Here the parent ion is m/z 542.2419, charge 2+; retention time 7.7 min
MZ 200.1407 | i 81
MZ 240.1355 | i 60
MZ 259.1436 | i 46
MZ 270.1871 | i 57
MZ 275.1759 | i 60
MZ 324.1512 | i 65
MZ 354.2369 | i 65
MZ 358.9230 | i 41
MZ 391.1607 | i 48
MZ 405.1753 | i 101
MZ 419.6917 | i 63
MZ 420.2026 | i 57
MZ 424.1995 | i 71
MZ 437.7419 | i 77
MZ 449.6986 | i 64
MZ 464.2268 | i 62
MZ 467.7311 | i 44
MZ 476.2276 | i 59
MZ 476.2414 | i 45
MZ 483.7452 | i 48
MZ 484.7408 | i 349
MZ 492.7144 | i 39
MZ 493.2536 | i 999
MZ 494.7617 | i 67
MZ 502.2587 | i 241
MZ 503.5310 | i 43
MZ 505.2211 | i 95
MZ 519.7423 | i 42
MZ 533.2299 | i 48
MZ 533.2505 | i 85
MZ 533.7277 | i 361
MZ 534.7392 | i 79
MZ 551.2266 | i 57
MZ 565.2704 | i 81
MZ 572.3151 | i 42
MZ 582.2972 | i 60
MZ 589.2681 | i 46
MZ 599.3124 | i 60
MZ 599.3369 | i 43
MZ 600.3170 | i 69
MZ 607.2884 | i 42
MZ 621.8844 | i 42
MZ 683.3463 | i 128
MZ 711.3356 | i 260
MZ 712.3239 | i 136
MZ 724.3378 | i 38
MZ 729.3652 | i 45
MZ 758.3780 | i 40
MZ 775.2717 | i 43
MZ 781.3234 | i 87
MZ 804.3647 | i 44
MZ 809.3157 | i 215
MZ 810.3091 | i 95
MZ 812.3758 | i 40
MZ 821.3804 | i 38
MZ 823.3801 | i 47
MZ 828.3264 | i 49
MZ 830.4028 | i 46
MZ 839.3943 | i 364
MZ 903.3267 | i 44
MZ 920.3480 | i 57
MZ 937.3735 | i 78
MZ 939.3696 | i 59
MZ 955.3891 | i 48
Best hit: NLRS(+79.97)EEQK
Confidence: 0.98
Alternatives: -
PTMs: phosphorylation on S4
Share of listed intensity explained: 48%
Bonds covered: 3 of 7
Taxon: Homo sapiens
Labelled peaks: 200.1407: a2; 275.1759: y2; 420.2026: b7-H3PO4++; 476.2276: y7-H2O++; 493.2536: precursor-H3PO4++; 533.2299: precursor-H2O++; 533.2505: y4; 533.7277: precursor-NH3++; 551.2266: b4; 582.2972: b5-H3PO4; 711.3356: b6-H3PO4; 758.3780: y6-H3PO4; 781.3234: a6; 809.3157: b6; 839.3943: b7-H3PO4; 920.3480: b7-NH3; 937.3735: b7

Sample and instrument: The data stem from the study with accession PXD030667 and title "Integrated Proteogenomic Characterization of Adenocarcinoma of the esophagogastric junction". The sample is from Homo sapiens. Digested with trypsin. The measurements were made on autoflex.